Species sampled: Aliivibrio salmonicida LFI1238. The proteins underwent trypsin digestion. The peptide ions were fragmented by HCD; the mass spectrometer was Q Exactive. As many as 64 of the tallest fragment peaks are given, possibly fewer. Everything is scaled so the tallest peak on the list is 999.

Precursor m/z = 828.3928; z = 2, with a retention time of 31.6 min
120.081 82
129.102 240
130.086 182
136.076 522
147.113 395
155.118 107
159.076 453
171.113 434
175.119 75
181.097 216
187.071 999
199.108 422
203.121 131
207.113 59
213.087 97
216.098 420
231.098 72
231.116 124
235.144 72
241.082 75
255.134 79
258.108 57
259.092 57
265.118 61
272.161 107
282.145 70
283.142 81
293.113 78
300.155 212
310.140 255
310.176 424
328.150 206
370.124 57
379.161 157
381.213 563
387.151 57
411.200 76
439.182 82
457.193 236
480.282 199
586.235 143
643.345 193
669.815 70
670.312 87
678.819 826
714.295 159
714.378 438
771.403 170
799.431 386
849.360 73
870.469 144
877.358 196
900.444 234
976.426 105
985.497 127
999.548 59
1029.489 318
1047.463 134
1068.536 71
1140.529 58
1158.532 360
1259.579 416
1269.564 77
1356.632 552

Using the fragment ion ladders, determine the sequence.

The precursor ion at m/z 828.3928 carries charge 2+, so its neutral mass is 1654.771 Da.

The y ladder begins at 19.018 (water plus a proton) and is read from the C-terminus:
y1 147.113: +128.095 = K
y2 310.176: +163.063 = Y
y3 381.213: +71.037 = A
y4 480.282: +99.069 = V
y5 643.345: +163.063 = Y
y6 771.403: +128.058 = Q
y7 900.444: +129.041 = E
y8 1029.489: +129.045 = E
y9 1158.532: +129.043 = E
y10 1259.579: +101.047 = T
y11 1356.632: +97.053 = P
End of the y ladder to MH+: 299.15 = possibly L/I + W

The b ions, taken from the N-terminus, build up from a proton (1.007):
b? 187.071: +186.064 = possibly W, or A + D, or E + G
b? 300.155: +113.084 = L/I

Result: (186.064 Da)LPTEEEQYVAYK, incomplete where a mass is shown. L = Leu or Ile.

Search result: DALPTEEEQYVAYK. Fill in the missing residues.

DA weighs 186.064, for the gap of 186.064.
Whole peptide: calculated 1654.773 Da, measured 1654.771.

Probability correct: 99%
Fragment assignments:
- y1, 147.113
- y2, 310.176
- y3, 381.213
- y4, 480.282
- y5, 643.345
- y6, 771.403
- y7, 900.444
- y8, 1029.489
- y9, 1158.532
- y10, 1259.579
- y11, 1356.632
- y11(2+), 678.819
- b2, 187.071
- b3, 300.155
- y1-18, 129.102
- y1-17, 130.086
- y9-18, 1140.529
- y11-18(2+), 669.815
- y11-17(2+), 670.312
- b3-18, 282.145
- a2, 159.076
- a3, 272.161
- VA internal, 171.113
- PT-18 internal, 181.097
- PT internal, 199.108
- TE-18 internal, 213.087
- TE internal, 231.098
- EE-18 internal, 241.082
- EQ internal, 258.108
- EE internal, 259.092
- PTE-18 internal, 310.140
- PTE internal, 328.150
- EEQ internal, 387.151
- PTEE internal, 457.193
- PTEEE internal, 586.235
- PTEEEQ internal, 714.295
- imm Y, 136.076